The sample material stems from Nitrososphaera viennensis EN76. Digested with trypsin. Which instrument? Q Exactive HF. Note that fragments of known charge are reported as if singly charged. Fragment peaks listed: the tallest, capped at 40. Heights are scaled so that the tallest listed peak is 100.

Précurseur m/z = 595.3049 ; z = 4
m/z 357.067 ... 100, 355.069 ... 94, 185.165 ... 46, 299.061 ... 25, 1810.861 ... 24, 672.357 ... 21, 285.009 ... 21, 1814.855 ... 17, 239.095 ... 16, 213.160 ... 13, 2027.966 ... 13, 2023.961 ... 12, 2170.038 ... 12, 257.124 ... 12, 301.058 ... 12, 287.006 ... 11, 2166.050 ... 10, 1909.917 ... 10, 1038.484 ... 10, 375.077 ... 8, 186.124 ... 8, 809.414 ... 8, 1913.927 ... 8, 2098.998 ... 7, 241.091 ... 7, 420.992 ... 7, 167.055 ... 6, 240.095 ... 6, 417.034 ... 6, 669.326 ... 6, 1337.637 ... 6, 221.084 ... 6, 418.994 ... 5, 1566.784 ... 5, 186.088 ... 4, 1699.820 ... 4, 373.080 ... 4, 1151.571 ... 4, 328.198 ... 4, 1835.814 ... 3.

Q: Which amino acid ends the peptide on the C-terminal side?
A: Lysine (K)

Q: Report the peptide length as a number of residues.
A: It has 21 residues.

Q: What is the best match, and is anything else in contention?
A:
1. VIAANVDETKWINDHPDEALK | 99%

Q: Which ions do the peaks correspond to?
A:
- y6, 672.357
- y7, 809.414
- y9, 1038.484
- y10, 1151.571
- y11, 1337.637
- y11(2+), 669.326
- y13, 1566.784
- y15, 1810.861
- y16, 1909.917
- y17, 2023.961
- y19, 2166.050
- b2, 213.160
- a2, 185.165
- internal AAN, 257.124

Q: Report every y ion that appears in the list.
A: y6, y7, y9, y10, y11, y13, y15, y16, y17 and y19.

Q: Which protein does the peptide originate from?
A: ABC uptake transporter, substrate-binding protein (NVIE_024150, A0A060HND3), residues 266 to 286.

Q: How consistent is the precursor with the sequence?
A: A theoretical m/z of 595.3051 puts the error at -0.4 ppm.